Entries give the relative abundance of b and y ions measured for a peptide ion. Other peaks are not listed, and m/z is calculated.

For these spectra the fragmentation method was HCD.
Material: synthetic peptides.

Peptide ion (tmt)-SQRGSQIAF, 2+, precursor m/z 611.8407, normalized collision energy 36
166.0863 29 y1
237.1234 21 y2
317.2022 6 b1
329.6953 4 b4++
373.2113 14 b5++
437.2406 100 b6++
445.2608 8 b2
478.2660 1 y4
493.7827 74 b7++
529.3012 78 b8++
601.3619 4 b3
658.3834 1 b4
745.4154 10 b5
778.4206 2 y7
873.4740 31 b6
906.4792 6 y8
986.5580 9 b7
1057.5952 5 b8

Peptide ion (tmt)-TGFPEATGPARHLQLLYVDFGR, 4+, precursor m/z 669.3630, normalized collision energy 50
175.1190 29 y1
232.1404 4 y2
331.2179 16 b1
379.2088 53 y3
388.2393 49 b2
494.2358 8 y4
522.2859 1 b13+++
535.3077 100 b3
593.3042 6 y5
632.3605 4 b4
657.8538 10 b11++
726.3833 4 b12++
756.3675 12 y6
761.4031 23 b5
782.9253 2 b13++
832.4402 4 b6
869.4516 4 y7
871.4785 1 y15++
933.4879 3 b7
982.5356 4 y8
990.5094 2 b8
1110.5942 3 y9
1158.5992 2 b10
1223.6783 3 y10
1360.7372 2 y11

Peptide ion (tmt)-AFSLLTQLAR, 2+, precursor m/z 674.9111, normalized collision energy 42
175.1190 100 y1
246.1561 14 y2
301.2073 68 b1
359.2401 9 y3
448.2757 23 b2
487.2987 9 y4
535.3077 36 b3
588.3464 9 y5
648.3918 57 b4
701.4304 7 y6
761.4759 31 b5
814.5145 5 y7
862.5236 15 b6
901.5466 12 y8
990.5822 8 b7
1048.6150 14 y9
1103.6663 2 b8

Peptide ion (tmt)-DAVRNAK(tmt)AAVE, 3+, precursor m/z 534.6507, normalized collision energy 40
148.0604 24 y1
247.1288 31 y2
336.2055 31 b4++
345.1971 52 b1
393.2270 10 b5++
416.2343 52 b2
428.7455 10 b6++
515.3027 41 b3
593.8589 14 y9++
607.3745 14 b7++
629.3774 100 y10++
678.4116 21 b9++
746.4610 10 y5
817.4981 14 y6
856.4838 10 b6
931.5410 21 y7